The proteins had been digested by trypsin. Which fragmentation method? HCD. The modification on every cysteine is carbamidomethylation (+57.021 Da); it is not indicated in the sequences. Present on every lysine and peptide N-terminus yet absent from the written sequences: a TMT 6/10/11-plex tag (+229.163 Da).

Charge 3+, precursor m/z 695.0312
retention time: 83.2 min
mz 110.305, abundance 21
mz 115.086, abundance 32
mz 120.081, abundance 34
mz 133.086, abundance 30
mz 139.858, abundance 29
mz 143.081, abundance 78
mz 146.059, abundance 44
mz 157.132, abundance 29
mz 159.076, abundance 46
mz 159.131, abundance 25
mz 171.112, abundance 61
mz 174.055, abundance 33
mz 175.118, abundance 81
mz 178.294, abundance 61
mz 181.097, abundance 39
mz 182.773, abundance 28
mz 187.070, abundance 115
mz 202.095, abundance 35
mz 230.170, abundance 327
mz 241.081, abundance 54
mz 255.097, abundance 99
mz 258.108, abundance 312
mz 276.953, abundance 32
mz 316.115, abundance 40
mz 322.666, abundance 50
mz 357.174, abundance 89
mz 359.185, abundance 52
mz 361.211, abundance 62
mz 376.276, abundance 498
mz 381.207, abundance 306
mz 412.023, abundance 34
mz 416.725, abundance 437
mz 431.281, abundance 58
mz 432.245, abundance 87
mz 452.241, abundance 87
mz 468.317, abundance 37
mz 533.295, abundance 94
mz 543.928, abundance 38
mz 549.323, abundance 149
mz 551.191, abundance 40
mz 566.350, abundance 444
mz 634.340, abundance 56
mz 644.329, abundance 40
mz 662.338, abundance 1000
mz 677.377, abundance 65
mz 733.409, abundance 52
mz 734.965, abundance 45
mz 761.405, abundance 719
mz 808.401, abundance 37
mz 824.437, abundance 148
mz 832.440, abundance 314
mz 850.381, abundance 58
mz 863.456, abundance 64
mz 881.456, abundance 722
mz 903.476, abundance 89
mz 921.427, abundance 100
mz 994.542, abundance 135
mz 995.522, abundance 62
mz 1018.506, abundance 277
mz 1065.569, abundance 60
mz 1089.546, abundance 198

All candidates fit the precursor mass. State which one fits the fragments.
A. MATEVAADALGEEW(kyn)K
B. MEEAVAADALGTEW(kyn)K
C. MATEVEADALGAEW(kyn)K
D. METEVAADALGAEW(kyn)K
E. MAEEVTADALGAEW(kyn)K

A. Matched b and y ion counts: 15 for A, 3 for B, 7 for C, 3 for D and 4 for E.

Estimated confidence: 0.90
Peak labels: 115.086 is int. AA-28, 143.081 is int. AA, 159.076 is int. AD-28, 171.112 is int. VA, 187.070 is int. AD, 230.170 is tag ion, 258.108 is int. AAD, 316.115 is int. GEE, 357.174 is int. VAAD, 361.211 is b1, 376.276 is y1, 432.245 is b2, 533.295 is b3, 549.323 is y2-17, 566.350 is y2, 634.340 is a4, 644.329 is b4-18, 662.338 is b4, 677.377 is y3-18, 733.409 is a5, 761.405 is b5, 824.437 is y4, 832.440 is b6, 881.456 is y5, 903.476 is b7, 994.542 is y6, 1018.506 is b8, 1065.569 is y7, 1089.546 is b9